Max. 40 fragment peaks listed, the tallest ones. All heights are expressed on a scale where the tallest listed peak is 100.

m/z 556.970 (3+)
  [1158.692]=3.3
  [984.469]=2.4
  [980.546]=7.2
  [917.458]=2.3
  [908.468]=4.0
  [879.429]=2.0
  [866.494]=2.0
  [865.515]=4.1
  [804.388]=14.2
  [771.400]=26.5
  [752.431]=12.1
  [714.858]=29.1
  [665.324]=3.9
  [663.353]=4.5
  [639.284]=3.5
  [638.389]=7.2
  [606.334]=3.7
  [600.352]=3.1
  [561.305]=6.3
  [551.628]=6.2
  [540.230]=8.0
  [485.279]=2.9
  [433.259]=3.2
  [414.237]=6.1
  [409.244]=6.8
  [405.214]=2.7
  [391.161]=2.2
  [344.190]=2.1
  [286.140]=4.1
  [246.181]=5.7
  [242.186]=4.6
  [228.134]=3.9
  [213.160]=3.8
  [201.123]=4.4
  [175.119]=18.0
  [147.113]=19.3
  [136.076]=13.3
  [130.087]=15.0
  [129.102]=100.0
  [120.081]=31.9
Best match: KLGDFQDLNTKYVK, probability 0.99
Calculated monoisotopic mass: 1667.8883 Da
Order taken from the database: K1-L2, G3-D4, T10-K11
Matched peaks:
147.113: y1
246.181: y2
409.244: y3
638.389: y5
752.431: y6
865.515: y7
433.259: y7++
980.546: y8
242.186: b2
414.237: b4
561.305: b5
804.388: b7
129.102: y1-H2O
130.087: y1-NH3
286.140: internal-LGD
391.161: internal-DFQ
120.081: Imm-F
136.076: Imm-Y

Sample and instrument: The biological source of the sample is Mus musculus. Sample details: material: nuclear extract; extract: GFP-trap immunoprecipitate. The protein sample was treated with trypsin for digestion. Spectra from Q Exactive HF-X, fragmentation method HCD.